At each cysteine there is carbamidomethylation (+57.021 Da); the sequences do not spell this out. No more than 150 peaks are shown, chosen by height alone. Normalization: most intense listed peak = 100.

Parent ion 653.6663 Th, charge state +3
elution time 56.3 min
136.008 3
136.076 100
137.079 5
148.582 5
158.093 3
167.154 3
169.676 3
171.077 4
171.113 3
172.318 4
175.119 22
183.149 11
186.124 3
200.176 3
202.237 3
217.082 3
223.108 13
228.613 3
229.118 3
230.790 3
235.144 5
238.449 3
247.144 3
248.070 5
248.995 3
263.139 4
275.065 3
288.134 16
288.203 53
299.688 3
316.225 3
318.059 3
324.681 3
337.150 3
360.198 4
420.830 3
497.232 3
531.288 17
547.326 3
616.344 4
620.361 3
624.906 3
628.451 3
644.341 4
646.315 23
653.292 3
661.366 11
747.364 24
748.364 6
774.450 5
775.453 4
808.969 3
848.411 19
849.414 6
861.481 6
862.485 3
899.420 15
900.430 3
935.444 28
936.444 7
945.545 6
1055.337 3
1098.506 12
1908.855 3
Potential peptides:
1) KVYVGNLSYSTTDQDLR 99%
Modifications: none | Bond coverage: 11 of 16 | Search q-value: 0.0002 | Precursor neutral mass: 1957.977 Da
Peak identities: 136.076 Y immonium; 137.079 Y immonium iso1; 158.093 y1-NH3; 175.119 y1; 200.176 a2; 217.082 int TD; 229.118 int DL; 235.144 int VY-CO; 263.139 int VY; 288.203 y2; 531.288 y4; 547.326 b5; 644.341 b6-NH3; 646.315 y5; 661.366 b6; 747.364 y6; 748.364 y6 iso1; 774.450 b7; 775.453 b7 iso1; 848.411 y7; 849.414 y7 iso1; 861.481 b8; 862.485 b8 iso1; 935.444 y8; 936.444 y8 iso1; 1098.506 y9

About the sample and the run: Proteolysis: trypsin. The instrument was Q Exactive.